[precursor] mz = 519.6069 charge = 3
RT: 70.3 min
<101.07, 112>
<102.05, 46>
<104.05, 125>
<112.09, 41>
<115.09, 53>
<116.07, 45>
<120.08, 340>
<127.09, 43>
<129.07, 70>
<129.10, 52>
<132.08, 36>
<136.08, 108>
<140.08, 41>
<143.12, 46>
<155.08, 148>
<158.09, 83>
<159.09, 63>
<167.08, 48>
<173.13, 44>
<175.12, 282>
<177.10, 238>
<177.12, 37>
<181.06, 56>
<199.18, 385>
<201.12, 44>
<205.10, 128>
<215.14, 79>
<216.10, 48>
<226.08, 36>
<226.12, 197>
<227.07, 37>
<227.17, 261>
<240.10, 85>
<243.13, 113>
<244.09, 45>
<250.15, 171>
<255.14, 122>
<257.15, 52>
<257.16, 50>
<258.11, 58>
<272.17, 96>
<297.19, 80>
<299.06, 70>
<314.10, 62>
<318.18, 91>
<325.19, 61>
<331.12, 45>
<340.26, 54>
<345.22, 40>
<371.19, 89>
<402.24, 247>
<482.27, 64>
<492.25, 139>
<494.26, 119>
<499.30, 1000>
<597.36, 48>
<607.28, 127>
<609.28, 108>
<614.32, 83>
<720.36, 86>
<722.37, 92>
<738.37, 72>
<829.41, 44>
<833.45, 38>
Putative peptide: LLLEQMSQDPGAVR (confidence 99%)
Error: -2.5 ppm | Bonds covered: 10 of 13 | Species: Brugia malayi | Observed mass: 1555.799 Da | Stretches of unproven order: E4-Q5, S7-Q8, A12-V13
Fragment matches:
175.12  y1
345.22  y3
402.24  y4
499.30  y5
250.15  y5(2+)
614.32  y6
829.41  y8
609.28  y11(2+)
722.37  y13(2+)
227.17  b2
340.26  b3
597.36  b5
158.09  y1-NH3
257.16  y2-NH3
482.27  y5-NH3
199.18  a2
127.09  internal PG-CO
129.07  internal GA
155.08  internal PG
215.14  internal LE-CO
216.10  internal SQ
226.12  internal PGA
240.10  internal EQ-H2O
243.13  internal LE
244.09  internal QD
258.11  internal EQ
325.19  internal PGAV
331.12  internal SQD
371.19  internal LEQ
101.07  imm. Q
102.05  imm. E
104.05  imm. M
112.09  imm. R-NH3

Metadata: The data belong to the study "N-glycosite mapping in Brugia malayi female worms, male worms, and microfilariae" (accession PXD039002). Sample from Brugia malayi. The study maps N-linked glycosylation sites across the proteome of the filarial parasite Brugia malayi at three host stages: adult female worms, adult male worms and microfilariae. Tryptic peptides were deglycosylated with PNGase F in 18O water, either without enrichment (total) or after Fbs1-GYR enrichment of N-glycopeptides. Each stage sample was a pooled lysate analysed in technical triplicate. Recorded for this sample: material: microfilariae; time: microfilariae; treatment: PNGase F deglycosylation in 18O water; extract: total tryptic peptides (no enrichment). Digestion: trypsin. Fragment spectra were generated by HCD and measured on Q Exactive.